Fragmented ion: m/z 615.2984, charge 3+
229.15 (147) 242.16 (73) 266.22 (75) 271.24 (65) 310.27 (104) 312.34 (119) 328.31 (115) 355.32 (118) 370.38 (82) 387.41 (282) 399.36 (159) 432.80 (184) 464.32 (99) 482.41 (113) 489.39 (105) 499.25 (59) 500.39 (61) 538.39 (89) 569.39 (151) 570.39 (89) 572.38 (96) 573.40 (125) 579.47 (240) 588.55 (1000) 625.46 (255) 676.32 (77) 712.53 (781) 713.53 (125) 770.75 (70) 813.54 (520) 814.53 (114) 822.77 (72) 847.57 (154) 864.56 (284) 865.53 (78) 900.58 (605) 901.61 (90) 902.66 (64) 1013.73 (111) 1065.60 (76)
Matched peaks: 271.24 is b6(2+), 312.34 is y2, 370.38 is y6(2+), 489.39 is b11(2+), 588.55 is y11(2+), 813.54 is y16-18(2+), 822.77 is y16(2+)
Ranking: {"AEAPDGQGPGPQAAREHR": "50%", "ILC[+57.0215]EQIASDTC[+57.0215]HLQR": "5%"}
Observed mass: 1842.873 Da

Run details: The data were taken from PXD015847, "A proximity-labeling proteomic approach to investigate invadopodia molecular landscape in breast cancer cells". The specimen is from Homo sapiens. Sample details: strain: MDA-MB-231; material: cells; extract: avidin pulldown of biotinylated proteins. Protein digestion was performed with trypsin. Instrument used: LTQ Orbitrap Velos. Expect fragment mass errors of up to 0.5 m/z.